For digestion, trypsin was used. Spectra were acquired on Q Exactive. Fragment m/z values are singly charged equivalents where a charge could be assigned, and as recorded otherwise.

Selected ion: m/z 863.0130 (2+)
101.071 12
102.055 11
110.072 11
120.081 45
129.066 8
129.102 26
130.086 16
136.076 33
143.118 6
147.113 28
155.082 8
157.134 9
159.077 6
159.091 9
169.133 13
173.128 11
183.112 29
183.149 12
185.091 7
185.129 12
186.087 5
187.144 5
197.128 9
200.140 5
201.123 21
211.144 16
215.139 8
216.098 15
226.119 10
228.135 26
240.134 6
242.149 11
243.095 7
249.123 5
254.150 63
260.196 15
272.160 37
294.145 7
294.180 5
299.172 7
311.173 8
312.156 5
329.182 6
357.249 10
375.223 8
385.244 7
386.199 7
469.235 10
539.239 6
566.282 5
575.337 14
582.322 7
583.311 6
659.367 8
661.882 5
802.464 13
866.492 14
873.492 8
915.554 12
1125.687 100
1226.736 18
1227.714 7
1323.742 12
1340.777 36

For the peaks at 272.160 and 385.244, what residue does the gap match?
Observed 113.084, residue mass 113.084, matched to leucine or isoleucine (L/I).

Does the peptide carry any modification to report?
None to report.

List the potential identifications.
LSALNTPLLNLSLDLK [99%]

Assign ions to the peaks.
{"y10": 1125.69, "b3-H2O": 254.15, "b3": 272.16, "y12": 1340.78, "b2-H2O": 183.11, "y1": 147.11, "y1-H2O": 129.10, "internal LN": 228.14, "b2": 201.12, "y11": 1226.74, "y1-NH3": 130.09, "internal PL": 211.14, "y2": 260.20, "internal NT": 216.10, "y5": 575.34, "y7": 802.46, "y12-NH3": 1323.74, "internal AL": 185.13, "internal PL-CO": 183.15, "y8": 915.55, "a2": 173.13, "a4": 357.25, "internal AL-CO": 157.13, "y3": 375.22, "internal LNT-H2O": 311.17, "b6-H2O": 582.32, "internal ALN": 299.17, "b4": 385.24, "internal LNT": 329.18, "b6-NH3": 583.31, "internal SA": 159.08, "internal LN-CO": 200.14, "y12-H2O++": 661.88}

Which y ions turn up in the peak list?
y1, y2, y3, y5, y7, y8, y10, y11 and y12.

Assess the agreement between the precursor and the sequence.
Referenced to the computed m/z of 863.0115, the error is +1.8 ppm.